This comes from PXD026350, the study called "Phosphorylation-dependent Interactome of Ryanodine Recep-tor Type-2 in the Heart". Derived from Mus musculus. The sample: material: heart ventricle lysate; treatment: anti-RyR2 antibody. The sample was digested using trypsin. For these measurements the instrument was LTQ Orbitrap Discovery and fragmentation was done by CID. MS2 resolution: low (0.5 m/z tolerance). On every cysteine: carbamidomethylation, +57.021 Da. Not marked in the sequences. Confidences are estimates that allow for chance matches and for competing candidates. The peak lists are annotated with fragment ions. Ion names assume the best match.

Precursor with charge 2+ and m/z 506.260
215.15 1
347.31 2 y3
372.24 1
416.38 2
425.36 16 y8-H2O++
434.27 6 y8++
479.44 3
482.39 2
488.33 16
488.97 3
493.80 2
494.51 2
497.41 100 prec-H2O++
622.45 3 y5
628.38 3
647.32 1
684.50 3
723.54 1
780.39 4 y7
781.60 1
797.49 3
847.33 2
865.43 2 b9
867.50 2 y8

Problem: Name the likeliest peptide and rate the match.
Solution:
#1 SGSGTQFSLK - 99%